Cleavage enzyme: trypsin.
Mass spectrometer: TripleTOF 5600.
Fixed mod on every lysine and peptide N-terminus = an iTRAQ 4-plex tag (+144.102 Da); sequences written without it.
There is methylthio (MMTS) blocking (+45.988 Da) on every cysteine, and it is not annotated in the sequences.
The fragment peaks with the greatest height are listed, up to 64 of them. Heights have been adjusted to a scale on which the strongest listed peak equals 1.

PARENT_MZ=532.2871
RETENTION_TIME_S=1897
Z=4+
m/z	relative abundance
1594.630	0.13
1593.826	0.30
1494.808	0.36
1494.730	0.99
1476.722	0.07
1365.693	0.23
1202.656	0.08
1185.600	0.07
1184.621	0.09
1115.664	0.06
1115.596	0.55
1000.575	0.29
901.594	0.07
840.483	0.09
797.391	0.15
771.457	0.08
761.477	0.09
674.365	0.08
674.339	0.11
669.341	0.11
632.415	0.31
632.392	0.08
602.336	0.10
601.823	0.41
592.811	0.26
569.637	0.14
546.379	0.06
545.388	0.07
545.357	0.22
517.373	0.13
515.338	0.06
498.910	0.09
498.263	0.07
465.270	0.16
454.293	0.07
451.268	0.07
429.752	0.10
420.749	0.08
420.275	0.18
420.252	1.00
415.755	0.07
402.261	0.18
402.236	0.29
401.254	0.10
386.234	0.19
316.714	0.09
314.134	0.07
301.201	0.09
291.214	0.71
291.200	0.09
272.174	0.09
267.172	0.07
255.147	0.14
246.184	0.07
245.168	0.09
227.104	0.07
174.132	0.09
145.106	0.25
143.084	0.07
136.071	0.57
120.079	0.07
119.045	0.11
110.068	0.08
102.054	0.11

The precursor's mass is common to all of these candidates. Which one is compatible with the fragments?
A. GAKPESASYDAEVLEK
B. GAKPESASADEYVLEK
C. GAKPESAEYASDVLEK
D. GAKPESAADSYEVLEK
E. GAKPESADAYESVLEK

Answer: D

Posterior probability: 99%
Peak labels:
* 420.252 = y2
* 1494.730 = b12
* 291.214 = y1
* 1115.596 = b9
* 601.823 = b10²⁺
* 632.415 = y4
* 1593.826 = b13
* 1000.575 = b8
* 592.811 = b10-H2O²⁺
* 1365.693 = b11
* 545.357 = b3
* 386.234 = b5²⁺
* 465.270 = b7²⁺
* 797.391 = b13²⁺
* 517.373 = a3
* 669.341 = y11-H2O²⁺
* 102.054 = imm E
* 674.339 = b11-H2O²⁺
* 429.752 = b6²⁺
* 1184.621 = b10-H2O
* 245.168 = a2
* 316.714 = y4²⁺
* 840.483 = b6-H2O
* 771.457 = b5
* 420.749 = b6-H2O²⁺
* 227.104 = internal PE
* 1185.600 = b10-NH3
* 314.134 = internal PES
* 267.172 = y3²⁺
* 1476.722 = b12-H2O
* 515.338 = y3-H2O